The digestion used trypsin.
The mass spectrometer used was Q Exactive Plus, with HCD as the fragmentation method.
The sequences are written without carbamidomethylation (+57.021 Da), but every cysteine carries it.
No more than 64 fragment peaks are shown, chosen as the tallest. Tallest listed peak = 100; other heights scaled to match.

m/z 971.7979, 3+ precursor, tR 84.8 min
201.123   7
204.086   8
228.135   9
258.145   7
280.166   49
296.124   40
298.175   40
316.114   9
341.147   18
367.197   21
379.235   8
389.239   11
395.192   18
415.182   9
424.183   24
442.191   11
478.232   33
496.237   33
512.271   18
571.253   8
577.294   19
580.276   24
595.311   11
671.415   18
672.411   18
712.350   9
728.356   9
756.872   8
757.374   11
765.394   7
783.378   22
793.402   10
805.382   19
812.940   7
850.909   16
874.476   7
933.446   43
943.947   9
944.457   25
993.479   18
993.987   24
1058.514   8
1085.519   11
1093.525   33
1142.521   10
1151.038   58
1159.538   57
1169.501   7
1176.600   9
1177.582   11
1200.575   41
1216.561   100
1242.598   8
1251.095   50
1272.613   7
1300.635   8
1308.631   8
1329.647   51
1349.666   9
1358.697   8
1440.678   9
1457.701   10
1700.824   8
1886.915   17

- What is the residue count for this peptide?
  27 amino acid residues.

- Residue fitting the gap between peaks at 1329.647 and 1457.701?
  Observed difference: 128.054. Matching residue: glutamine (Q). Residue mass: 128.059.

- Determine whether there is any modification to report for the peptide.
  No, none to report.

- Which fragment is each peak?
  - y3 +LEK, 389.239
- y6 +CQQ, 805.382
- y8 +GA, 933.446
- y10 +PE, 1159.538
- y10 2+, 580.276
- y11 +G, 1216.561
- y12 +L, 1329.647
- y13 +Q, 1457.701
- y14 2+ +K, 793.402
- y15 +D, 1700.824
- y15 2+, 850.909
- y17 +AD, 1886.915
- y17 2+, 943.947
- y18 2+ +V, 993.479
- y20 2+ +AE, 1093.525
- y21 2+ +D, 1151.038
- y22 2+ +V, 1200.575
- y23 2+ +T, 1251.095
- y24 2+ +V, 1300.635
- b7, 728.356
- y2-H2O, 258.145
- y10-NH3, 1142.521
- y13-NH3, 1440.678
- y23-NH3 2+, 1242.598
- b3-H2O, 296.124
- b4-H2O, 395.192
- b5-H2O, 496.237
- b6-H2O, 595.311
- int(VT), 201.123
- int(PVT-H2O), 280.166
- int(PVT), 298.175
- int(DAE), 316.114
- int(GPEG), 341.147
- int(VDAE), 415.182
- int(PVTVD), 512.271
- y18 2+ 13C, 993.987

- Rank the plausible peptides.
  ESPVTVDAEVADDKQLGPEGACQQLEK
Posterior probability: 99%

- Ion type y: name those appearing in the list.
  y3, y6, y8, y10, y11, y12, y13, y14, y15, y17, y18, y20, y21, y22, y23 and y24.

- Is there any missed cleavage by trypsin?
  n = 1; after K14.